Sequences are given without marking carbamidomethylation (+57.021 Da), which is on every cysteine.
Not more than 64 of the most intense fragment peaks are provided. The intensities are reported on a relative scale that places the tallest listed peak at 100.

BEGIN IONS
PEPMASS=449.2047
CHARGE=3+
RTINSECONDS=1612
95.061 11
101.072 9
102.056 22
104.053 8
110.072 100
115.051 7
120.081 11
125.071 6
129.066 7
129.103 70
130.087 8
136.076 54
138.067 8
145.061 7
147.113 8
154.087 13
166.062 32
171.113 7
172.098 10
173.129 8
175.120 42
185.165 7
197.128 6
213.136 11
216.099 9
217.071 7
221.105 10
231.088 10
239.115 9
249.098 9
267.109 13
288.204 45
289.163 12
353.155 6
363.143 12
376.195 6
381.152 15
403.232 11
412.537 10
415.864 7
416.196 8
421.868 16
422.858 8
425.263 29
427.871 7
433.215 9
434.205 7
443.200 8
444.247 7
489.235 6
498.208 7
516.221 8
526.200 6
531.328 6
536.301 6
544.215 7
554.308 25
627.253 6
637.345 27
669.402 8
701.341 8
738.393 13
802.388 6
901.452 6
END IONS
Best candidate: [Formyl]-HTNYTM[Oxidation]EHIR
Reliability: uncertain
Alternative assignments: [Formyl]-HTNYTM[Oxidation]EHLR - uncertain
I/L variants: identical fragment masses.
Measured neutral mass: 1344.592 Da
Identified fragments for the leading candidate: [(110.072, "Imm-H"), (136.076, "Imm-Y"), (288.204, "y_2"), (175.120, "y_1"), (166.062, "b_1"), (425.263, "y_3"), (637.345, "y_5-CH4SO"), (554.308, "y_4"), (102.056, "Imm-E"), (381.152, "b_3"), (267.109, "b_2"), (738.393, "y_6-CH4SO"), (363.143, "b_3-H2O"), (213.136, "y_3++"), (239.115, "a_2"), (249.098, "b_2-H2O"), (216.099, "int TN"), (104.053, "Imm-M"), (516.221, "a_4"), (701.341, "y_5"), (443.200, "precursor-H2O+++"), (138.067, "a_1"), (544.215, "b_4"), (427.871, "precursor-CH4SO+++"), (526.200, "b_4-H2O"), (802.388, "y_6"), (536.301, "y_4-H2O"), (901.452, "y_7-CH4SO"), (353.155, "a_3"), (627.253, "b_5-H2O")]

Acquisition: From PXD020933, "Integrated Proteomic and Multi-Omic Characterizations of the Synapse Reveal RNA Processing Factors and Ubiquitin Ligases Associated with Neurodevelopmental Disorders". Organisms in this study: Homo sapiens and Mus musculus. The sample: material: cortex; genotype: wild type; treatment: immunoprecipitation with anti-CUL3; time: adult; extract: immunoprecipitate. Proteins were cut into peptides with trypsin. Note that the data were acquired on Q Exactive with HCD fragmentation.